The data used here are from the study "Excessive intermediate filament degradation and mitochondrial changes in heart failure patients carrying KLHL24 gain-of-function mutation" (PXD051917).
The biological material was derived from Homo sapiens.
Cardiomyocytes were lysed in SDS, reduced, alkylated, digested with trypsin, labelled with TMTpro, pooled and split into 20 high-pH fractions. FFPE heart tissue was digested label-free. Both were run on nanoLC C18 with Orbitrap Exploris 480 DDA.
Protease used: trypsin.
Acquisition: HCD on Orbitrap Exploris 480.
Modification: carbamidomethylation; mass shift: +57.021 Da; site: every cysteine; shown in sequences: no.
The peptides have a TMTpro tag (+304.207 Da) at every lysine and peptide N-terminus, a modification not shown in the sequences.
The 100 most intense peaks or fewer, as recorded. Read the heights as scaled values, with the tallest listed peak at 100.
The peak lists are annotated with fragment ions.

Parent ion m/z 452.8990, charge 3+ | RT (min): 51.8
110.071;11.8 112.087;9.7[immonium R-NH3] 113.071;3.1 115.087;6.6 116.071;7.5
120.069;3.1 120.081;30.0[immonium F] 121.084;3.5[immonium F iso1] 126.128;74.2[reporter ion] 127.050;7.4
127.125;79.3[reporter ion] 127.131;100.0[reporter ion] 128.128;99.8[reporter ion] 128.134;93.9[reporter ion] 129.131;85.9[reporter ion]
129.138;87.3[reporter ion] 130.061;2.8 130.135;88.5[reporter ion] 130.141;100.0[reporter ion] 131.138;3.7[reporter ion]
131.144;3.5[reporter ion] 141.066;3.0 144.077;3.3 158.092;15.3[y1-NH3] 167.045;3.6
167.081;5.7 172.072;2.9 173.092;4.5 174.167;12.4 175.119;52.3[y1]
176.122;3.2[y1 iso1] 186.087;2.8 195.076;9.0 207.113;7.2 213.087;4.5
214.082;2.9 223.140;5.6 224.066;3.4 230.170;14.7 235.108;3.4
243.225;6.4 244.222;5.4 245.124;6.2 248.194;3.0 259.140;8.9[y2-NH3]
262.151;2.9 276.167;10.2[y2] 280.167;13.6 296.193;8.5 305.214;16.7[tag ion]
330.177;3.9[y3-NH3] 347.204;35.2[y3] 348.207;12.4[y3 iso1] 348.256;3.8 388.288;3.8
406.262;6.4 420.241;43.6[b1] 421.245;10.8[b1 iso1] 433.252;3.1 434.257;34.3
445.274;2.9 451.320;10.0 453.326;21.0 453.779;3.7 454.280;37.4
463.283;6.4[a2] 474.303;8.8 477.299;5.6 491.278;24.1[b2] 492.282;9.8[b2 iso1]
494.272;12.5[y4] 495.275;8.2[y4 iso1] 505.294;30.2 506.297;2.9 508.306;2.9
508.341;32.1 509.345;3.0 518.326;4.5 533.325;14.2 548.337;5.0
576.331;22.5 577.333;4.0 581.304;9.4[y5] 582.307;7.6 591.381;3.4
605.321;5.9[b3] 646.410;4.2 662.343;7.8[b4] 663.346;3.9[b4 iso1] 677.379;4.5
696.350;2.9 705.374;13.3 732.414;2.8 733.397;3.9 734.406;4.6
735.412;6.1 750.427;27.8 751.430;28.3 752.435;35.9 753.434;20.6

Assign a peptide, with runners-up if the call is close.
DANGNSFATR
P(correct): 99%
Also possible: none

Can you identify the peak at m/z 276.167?
The ion observed at m/z 276.167 is y2. It represents the last 2 residues (TR), charge 1+.

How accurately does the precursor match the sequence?
Taking 452.8991 as the calculated m/z, the error equals -0.2 ppm.